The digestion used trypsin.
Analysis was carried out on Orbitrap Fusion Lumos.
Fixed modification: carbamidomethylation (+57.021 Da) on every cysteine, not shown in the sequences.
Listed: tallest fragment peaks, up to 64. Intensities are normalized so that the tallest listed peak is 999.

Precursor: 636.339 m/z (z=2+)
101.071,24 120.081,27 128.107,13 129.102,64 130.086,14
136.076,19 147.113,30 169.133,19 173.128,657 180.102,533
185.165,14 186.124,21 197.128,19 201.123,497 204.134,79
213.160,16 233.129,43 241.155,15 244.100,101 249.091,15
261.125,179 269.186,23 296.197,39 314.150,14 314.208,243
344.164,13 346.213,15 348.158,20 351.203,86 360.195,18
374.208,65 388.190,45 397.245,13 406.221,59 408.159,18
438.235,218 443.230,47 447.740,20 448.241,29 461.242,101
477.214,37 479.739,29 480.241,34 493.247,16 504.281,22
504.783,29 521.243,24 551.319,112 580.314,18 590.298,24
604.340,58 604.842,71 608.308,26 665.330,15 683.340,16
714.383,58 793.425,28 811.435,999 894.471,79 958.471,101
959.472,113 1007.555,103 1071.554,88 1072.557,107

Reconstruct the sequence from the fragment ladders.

Converting the precursor at m/z 636.339 (2+) to neutral mass gives 1270.663 Da.

y ions, from the C-terminus, starting at water plus a proton (19.018):
y1 147.113: +128.095 = K
y2 204.134: +57.021 = G
y3 351.203: +147.069 = F
y4 438.235: +87.032 = S
y5 551.319: +113.084 = L/I
y6 714.383: +163.064 = Y
y7 811.435: +97.052 = P
y8 958.471: +147.036 = M(+15.99)
y9 1071.554: +113.083 = L/I
Final y -> MH+: 200.12 = a gap that could be L/I + S, or T + V

b ladder as read from the N-terminus, with a proton (1.007) as the base:
b2 201.123: +200.116 = a gap that could be L/I + S, or T + V
b3 314.208: +113.085 = L/I
b4 461.242: +147.034 = M(+15.99)

So far the sequence reads [gap 200.116]LM[Oxidation]PYLSFGK, with masses in place of the unread parts. L is written for L/I.

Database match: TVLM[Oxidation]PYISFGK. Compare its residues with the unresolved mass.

- TV: calculated 200.116, observed 200.116
The whole peptide comes to 1270.663 Da, against 1270.663 measured.

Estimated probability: 99%
Assignments: Imm-F = 120.081; y1-H2O = 129.102; y1-NH3 = 130.086; Imm-Y = 136.076; y1 = 147.113; a2 = 173.128; internal VL-CO = 185.165; y2-H2O = 186.124; b2 = 201.123; y2 = 204.134; internal VL = 213.160; internal LM[Oxidation] = 261.125; b3-H2O = 296.197; b3 = 314.208; y3 = 351.203; internal VLM[Oxidation] = 360.195; internal PYI = 374.208; b4-CH4SO = 397.245; y7²⁺ = 406.221; internal M[Oxidation]PY = 408.159; y4 = 438.235; b4-H2O = 443.230; y8-CH4SO²⁺ = 447.740; b4 = 461.242; y8²⁺ = 479.739; y8²⁺ isotope = 480.241; internal LM[Oxidation]PY = 521.243; y5 = 551.319; precursor-CH4SO²⁺ = 604.340; precursor-CH4SO²⁺ isotope = 604.842; internal PYISF = 608.308; internal PYISFG = 665.330; y6 = 714.383; y7-H2O = 793.425; y7 = 811.435; y8-CH4SO = 894.471; y8 = 958.471; y8 isotope = 959.472; y9-CH4SO = 1007.555; y9 = 1071.554; y9 isotope = 1072.557